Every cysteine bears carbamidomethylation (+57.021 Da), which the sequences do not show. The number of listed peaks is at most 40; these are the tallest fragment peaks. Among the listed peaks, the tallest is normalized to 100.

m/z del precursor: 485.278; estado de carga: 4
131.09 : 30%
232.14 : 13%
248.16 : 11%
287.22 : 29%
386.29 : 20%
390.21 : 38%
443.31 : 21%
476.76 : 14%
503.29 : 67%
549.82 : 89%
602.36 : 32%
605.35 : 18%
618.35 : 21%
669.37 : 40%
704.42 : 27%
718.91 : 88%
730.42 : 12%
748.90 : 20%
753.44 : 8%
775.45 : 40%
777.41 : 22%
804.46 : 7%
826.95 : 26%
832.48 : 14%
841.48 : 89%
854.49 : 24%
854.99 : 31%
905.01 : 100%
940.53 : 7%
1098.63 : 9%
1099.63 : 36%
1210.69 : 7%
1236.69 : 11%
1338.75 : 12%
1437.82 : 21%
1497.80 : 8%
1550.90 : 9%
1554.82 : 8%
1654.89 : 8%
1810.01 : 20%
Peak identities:
248.16  y2 +TK
131.09  z1 +K
232.14  z2 +T
390.21  z4 +GT
503.29  z5 +I
602.36  z6 +V
730.42  z8 +AG
1098.63  z12
549.82  z12^2
618.35  z13^2 +H
748.90  z15^2 +FN
777.41  z16^2 +G
826.95  z17^2 +V
287.22  c2 +LR
386.29  c3 +V
443.31  c4 +G
704.42  c6 +FN
841.48  c7 +H
605.35  c11^2
669.37  c13^2 +AG
718.91  c14^2 +V
775.45  c15^2 +I
854.49  c17^2 +GT
905.01  c18^2 +T
832.48  z9+H
1099.63  z12+H
1236.69  z13+H
1497.80  z15+H
1554.82  z16+H
854.99  c17^2+i
Top candidate: LRVGFNHGPLTAGVIGTTK
Estimated confidence: 99%
Monoisotopic mass: 1937.0847 Da
Bond coverage: 11 of 18
From protein: Adenylate cyclase type 9 (Adcy9, P51830)
Position in protein: 1163-1181
Order taken from the database: L1-R2, F5-N6, G8-T11, A12-G13, G16-T17

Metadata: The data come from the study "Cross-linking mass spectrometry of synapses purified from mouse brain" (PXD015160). The biological source of the sample is Mus musculus. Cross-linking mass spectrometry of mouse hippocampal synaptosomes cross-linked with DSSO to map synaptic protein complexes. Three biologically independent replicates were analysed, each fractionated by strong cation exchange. enzyme=trypsin. Instrument: LTQ Orbitrap, ETD.